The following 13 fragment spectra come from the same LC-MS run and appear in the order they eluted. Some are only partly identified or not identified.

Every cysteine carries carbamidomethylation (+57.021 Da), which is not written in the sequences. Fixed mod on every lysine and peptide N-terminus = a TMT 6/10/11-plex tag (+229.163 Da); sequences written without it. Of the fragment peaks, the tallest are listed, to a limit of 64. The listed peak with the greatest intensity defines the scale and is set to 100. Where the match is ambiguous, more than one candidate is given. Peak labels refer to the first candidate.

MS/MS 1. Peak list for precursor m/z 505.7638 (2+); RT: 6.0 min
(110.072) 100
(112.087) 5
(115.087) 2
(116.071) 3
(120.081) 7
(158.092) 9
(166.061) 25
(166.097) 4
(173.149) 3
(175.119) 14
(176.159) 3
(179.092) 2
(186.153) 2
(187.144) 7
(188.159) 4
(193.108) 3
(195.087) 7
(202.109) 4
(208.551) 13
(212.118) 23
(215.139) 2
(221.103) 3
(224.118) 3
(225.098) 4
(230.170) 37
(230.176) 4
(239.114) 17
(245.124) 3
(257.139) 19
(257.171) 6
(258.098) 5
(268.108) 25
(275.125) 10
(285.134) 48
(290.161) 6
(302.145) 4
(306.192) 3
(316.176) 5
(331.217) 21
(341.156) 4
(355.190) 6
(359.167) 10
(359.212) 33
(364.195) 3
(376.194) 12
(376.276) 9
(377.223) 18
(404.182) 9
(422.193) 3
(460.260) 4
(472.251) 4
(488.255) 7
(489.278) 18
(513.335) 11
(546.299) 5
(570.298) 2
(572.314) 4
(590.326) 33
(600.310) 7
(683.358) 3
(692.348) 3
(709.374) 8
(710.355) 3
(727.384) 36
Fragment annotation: -
Candidate: no reliable match

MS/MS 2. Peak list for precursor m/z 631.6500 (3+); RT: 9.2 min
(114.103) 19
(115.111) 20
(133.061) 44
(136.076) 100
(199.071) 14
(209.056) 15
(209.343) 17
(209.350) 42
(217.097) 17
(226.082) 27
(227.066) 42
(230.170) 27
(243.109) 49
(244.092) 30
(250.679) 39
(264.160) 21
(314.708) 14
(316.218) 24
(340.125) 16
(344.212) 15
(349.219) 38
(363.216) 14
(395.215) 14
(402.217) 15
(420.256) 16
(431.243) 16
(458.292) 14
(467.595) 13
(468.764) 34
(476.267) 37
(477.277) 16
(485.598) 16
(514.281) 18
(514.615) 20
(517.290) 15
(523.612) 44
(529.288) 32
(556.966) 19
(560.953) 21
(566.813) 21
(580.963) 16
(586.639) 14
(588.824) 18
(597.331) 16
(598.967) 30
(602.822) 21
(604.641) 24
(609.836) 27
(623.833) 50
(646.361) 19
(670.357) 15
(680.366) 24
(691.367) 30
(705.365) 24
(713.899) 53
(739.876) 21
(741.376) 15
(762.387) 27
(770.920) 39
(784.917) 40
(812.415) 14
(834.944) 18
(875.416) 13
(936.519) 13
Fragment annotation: -
Candidate: none found

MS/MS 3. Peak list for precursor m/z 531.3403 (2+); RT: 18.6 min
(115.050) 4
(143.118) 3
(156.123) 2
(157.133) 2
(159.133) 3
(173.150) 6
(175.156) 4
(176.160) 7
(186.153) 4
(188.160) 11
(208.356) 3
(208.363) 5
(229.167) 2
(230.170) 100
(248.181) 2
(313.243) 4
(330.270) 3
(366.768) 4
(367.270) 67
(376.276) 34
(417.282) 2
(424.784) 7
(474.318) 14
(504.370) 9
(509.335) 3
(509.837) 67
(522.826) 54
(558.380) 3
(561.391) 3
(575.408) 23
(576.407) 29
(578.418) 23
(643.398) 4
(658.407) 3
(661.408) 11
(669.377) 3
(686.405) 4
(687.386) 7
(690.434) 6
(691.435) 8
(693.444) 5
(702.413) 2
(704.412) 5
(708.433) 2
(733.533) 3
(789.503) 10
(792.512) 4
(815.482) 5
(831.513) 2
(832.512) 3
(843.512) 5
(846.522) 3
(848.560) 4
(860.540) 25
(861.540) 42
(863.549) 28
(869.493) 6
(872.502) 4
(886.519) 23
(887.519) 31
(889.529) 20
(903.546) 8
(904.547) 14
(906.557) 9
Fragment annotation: -
Candidate: none found

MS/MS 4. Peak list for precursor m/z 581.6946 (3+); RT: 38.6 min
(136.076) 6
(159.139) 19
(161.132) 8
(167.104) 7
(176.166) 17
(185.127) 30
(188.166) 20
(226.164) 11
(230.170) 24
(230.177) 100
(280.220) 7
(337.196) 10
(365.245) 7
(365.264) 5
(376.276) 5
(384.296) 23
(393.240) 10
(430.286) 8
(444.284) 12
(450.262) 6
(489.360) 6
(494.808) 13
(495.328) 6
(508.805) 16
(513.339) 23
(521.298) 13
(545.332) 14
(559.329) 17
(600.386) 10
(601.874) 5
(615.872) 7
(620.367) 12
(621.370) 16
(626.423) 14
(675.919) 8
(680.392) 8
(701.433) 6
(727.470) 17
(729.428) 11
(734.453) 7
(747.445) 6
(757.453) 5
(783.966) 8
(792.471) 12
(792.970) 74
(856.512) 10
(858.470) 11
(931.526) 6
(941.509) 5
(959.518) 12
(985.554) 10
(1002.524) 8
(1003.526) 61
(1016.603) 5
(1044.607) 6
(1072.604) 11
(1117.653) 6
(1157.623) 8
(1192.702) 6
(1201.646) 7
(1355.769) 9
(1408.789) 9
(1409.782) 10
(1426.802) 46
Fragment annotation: 230.170 is whole tag | 513.339 is y2 | 559.329 is b5^2 | 626.423 is y3 | 615.872 is b6^2 | 1117.653 is b5 | 376.276 is y1
Candidate: KDMQRLHK
Confidence: 25%
Lower-ranked matches: none in contention

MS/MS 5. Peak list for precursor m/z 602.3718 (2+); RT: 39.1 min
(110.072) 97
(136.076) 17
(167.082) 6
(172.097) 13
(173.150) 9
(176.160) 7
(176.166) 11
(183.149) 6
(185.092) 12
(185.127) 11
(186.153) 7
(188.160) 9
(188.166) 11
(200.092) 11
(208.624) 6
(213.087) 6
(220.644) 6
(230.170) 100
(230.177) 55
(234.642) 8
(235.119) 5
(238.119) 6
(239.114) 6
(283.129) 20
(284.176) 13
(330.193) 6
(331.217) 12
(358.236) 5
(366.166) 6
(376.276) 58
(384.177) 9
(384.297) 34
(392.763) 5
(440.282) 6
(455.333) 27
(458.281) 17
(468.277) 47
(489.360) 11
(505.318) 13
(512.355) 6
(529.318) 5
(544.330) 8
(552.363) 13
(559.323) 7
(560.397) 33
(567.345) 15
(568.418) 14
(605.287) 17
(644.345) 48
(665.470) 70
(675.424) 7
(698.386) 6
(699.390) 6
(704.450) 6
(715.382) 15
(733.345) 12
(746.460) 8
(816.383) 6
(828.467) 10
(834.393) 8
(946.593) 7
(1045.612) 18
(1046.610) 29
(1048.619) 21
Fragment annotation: -
Candidate: no peptide assigned

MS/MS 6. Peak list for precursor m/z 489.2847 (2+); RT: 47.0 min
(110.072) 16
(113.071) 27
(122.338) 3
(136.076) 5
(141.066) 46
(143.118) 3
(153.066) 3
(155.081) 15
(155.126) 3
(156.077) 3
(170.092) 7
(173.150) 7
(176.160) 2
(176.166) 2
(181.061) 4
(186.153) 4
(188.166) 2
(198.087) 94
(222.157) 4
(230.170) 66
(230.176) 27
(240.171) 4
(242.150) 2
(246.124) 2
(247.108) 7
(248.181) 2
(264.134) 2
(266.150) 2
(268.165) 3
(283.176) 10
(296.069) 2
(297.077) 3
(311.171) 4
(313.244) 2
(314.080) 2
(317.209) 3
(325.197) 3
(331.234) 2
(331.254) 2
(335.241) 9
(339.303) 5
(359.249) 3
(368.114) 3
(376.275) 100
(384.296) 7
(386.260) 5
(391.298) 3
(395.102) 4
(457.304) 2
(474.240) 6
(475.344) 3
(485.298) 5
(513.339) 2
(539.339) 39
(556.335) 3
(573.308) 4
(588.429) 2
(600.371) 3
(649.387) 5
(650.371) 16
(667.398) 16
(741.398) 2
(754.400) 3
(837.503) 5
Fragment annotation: -
Candidate: no confident match

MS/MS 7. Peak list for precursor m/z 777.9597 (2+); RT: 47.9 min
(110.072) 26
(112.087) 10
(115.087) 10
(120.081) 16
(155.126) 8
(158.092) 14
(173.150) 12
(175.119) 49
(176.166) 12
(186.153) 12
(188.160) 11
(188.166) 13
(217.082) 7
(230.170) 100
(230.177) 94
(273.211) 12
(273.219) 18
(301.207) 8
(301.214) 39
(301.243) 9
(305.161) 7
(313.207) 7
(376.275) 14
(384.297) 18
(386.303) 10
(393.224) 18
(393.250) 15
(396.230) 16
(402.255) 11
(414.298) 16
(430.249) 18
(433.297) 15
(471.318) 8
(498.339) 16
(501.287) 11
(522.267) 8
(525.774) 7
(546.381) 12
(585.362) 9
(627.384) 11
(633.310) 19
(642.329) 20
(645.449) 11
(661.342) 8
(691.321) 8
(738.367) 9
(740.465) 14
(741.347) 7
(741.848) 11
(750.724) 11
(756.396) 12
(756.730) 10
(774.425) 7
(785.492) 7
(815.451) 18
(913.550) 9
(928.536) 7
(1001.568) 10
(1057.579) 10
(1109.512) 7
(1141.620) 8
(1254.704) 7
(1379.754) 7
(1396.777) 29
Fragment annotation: -
Candidate: unknown

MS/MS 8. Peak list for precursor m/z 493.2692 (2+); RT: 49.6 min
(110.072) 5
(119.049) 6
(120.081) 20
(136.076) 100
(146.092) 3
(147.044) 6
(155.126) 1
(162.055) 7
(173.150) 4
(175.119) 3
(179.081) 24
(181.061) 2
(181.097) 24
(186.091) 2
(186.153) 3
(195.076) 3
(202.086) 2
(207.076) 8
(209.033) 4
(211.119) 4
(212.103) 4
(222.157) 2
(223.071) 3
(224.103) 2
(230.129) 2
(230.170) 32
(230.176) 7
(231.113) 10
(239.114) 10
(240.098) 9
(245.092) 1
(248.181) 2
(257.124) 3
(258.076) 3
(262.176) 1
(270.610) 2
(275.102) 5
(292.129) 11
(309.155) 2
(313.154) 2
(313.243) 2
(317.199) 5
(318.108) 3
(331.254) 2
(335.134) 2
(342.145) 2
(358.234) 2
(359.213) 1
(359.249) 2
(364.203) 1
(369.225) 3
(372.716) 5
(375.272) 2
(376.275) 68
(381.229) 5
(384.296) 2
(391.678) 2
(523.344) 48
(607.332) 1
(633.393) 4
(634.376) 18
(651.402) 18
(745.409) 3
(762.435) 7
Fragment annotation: -
Candidate: no reliable match

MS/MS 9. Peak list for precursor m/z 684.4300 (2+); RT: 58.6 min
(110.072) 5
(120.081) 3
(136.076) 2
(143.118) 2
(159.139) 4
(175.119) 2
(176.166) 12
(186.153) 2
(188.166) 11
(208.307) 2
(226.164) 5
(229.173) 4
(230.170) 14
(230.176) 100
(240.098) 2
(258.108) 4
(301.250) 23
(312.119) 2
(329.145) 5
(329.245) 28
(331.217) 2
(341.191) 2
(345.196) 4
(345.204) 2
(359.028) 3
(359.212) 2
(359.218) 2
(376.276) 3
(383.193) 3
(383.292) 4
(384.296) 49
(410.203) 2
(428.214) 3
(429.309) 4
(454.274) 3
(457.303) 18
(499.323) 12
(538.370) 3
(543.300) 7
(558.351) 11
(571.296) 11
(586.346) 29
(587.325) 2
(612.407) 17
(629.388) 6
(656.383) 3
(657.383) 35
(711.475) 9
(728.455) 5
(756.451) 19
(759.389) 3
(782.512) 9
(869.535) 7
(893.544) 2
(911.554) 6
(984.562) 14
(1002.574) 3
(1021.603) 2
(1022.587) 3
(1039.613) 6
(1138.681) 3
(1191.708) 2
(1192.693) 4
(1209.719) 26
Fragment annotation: 586.346 is b3 | 329.245 is b1 | 457.303 is b2 | 230.170 is whole tag | 558.351 is a3 | 782.512 is y4 | 1039.613 is y6 | 911.554 is y5 | 110.072 is immonium H | 429.309 is a2 | 1022.587 is y6-NH3 | 175.119 is y1 | 1021.603 is y6-H2O | 893.544 is y5-H2O
Candidate: VQEHIKR
Confidence: 35%
Lower-ranked matches: none in contention

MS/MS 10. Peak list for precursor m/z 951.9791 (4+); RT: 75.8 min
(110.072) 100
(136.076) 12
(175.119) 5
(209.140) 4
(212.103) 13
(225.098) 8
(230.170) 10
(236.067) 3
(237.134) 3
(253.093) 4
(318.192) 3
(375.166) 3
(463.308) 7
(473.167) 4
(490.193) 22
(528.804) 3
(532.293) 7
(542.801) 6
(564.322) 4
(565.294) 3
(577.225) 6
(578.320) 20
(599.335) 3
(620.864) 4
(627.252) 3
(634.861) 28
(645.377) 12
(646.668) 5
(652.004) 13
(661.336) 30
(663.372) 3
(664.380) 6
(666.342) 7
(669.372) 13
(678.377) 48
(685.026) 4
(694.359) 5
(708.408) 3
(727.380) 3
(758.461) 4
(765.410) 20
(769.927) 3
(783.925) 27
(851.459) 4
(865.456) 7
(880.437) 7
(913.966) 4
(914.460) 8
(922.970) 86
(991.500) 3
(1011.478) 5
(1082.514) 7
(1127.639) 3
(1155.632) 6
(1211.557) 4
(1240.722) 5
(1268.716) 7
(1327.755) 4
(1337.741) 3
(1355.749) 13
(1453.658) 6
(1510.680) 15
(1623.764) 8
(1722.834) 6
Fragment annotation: -
Candidate: not identified

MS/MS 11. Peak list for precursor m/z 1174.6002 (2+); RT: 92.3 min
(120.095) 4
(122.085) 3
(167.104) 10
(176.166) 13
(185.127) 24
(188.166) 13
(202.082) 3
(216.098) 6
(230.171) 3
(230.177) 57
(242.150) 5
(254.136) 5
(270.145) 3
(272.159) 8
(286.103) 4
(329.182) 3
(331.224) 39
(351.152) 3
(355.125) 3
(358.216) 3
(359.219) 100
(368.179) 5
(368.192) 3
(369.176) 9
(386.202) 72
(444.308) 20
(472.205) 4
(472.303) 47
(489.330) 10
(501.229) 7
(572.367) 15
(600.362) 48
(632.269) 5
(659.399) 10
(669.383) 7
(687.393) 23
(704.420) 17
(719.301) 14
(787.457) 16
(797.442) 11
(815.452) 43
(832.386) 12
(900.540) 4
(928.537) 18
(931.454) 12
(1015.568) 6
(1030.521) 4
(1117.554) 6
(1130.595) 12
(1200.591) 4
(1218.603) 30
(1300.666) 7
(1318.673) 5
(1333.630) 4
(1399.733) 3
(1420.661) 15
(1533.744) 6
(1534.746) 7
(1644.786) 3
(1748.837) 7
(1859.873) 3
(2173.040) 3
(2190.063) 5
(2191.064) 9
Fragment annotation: -
Candidate: no reliable match

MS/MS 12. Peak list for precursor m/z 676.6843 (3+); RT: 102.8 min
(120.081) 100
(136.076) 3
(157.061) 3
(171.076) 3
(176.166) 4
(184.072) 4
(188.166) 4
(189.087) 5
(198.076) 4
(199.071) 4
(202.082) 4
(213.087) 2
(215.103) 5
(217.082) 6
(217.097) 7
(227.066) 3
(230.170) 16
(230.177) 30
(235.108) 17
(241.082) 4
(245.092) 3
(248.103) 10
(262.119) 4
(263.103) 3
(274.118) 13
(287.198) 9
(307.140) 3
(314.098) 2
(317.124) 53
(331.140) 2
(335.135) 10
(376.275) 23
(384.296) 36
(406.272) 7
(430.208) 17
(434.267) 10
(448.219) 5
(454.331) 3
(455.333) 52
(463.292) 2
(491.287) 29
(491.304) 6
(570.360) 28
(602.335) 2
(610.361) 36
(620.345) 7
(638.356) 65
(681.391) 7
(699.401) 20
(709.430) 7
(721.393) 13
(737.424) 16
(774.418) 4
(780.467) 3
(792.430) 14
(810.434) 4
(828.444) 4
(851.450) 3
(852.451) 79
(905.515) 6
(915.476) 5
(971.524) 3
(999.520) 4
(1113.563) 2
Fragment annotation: -
Candidate: no reliable match

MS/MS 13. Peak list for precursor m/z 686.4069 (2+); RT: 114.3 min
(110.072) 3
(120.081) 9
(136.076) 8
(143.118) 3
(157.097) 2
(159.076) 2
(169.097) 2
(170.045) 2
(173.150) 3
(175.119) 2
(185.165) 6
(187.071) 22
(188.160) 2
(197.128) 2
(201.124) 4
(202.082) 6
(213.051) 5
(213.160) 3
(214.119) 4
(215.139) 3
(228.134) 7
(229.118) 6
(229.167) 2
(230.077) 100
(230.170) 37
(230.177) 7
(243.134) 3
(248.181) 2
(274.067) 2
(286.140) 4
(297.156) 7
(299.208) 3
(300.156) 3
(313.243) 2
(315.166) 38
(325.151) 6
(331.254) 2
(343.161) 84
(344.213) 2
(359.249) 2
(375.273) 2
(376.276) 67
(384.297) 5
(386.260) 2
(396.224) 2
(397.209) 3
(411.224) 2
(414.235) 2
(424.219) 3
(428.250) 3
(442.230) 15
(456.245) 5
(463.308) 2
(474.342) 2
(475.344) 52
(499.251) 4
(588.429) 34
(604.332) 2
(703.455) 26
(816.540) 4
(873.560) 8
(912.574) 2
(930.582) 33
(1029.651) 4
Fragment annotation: -
Candidate: not identified

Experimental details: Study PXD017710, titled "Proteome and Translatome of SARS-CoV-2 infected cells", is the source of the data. The sample was prepared from Homo sapiens. Experimental condition: run type: fraction series; material: cells; fraction: 3. The protease used was trypsin. Instrument: Q Exactive HF; fragmentation: HCD.